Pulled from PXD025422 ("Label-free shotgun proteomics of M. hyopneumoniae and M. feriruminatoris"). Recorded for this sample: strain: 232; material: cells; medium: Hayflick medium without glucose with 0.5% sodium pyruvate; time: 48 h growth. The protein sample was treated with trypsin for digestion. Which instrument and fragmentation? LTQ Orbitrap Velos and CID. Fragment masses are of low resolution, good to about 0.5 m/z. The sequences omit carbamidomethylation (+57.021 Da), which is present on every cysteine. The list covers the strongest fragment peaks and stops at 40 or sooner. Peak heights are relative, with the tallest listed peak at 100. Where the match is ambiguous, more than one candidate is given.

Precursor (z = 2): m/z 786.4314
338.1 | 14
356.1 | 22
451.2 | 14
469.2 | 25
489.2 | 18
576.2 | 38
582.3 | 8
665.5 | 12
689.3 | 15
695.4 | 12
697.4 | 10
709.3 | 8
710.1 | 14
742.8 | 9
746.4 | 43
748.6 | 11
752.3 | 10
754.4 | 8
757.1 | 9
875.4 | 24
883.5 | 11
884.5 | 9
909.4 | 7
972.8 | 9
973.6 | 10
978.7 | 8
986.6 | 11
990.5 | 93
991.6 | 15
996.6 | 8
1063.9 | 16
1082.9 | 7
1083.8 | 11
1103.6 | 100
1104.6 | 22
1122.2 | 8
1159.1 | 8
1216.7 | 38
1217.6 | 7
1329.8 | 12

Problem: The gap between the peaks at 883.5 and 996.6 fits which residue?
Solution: It works out to 113.1, which fits leucine or isoleucine (L/I) (residue mass 113.1).

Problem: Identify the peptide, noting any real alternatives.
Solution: {"EILIIDEGLSNLDK": "99%"}

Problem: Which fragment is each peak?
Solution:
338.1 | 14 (b3-H2O)
356.1 | 22 (b3)
451.2 | 14 (b4-H2O)
469.2 | 25 (b4)
489.2 | 18 (y4)
576.2 | 38 (y5)
582.3 | 8 (b5)
665.5 | 12 (y12²⁺)
689.3 | 15 (y6)
695.4 | 12 (none)
697.4 | 10 (b6)
709.3 | 8 (none)
710.1 | 14 (none)
742.8 | 9 (none)
746.4 | 43 (y7)
748.6 | 11 (none)
752.3 | 10 (none)
754.4 | 8 (none)
757.1 | 9 (none)
875.4 | 24 (y8)
883.5 | 11 (b8)
884.5 | 9 (none)
909.4 | 7 (none)
972.8 | 9 (none)
973.6 | 10 (none)
978.7 | 8 (b9-H2O)
986.6 | 11 (none)
990.5 | 93 (y9)
991.6 | 15 (y9 isotope)
996.6 | 8 (b9)
1063.9 | 16 (none)
1082.9 | 7 (none)
1083.8 | 11 (b10)
1103.6 | 100 (y10)
1104.6 | 22 (y10 isotope)
1122.2 | 8 (none)
1159.1 | 8 (none)
1216.7 | 38 (y11)
1217.6 | 7 (y11 isotope)
1329.8 | 12 (y12)